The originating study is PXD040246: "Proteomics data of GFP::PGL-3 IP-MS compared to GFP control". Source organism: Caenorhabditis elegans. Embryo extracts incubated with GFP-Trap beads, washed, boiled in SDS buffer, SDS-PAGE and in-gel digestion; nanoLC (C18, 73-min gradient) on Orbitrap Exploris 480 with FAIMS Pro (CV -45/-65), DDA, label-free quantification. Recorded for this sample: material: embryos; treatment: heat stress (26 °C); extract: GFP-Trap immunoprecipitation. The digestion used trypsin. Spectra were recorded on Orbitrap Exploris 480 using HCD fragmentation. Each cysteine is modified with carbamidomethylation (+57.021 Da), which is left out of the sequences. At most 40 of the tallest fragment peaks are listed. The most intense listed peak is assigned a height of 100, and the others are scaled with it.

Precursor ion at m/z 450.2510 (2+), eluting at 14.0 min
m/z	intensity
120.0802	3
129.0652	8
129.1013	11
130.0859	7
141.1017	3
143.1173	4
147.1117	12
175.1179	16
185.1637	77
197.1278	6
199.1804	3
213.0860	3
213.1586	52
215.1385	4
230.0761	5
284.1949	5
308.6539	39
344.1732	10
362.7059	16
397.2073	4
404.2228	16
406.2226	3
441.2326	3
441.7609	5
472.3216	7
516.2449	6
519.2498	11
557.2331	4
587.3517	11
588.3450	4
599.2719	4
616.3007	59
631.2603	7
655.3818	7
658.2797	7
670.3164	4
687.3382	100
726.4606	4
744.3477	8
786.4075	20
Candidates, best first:
1. IVAPDQTR (confidence 99%)
PTMs: none | Calculated mass: 898.4872 Da | Explained intensity: 72% | Cleavages seen: 6 of 7 | Neutral mass: 898.487 Da
Ions assigned:
y1: 175.1179
a2: 185.1637
int PD: 213.0860
b2: 213.1586
b3: 284.1949
y5²⁺: 308.6539
y6²⁺: 344.1732
y3: 404.2228
y4: 519.2498
y5-NH3: 599.2719
y5: 616.3007
y6-NH3: 670.3164
y6: 687.3382
y7: 786.4075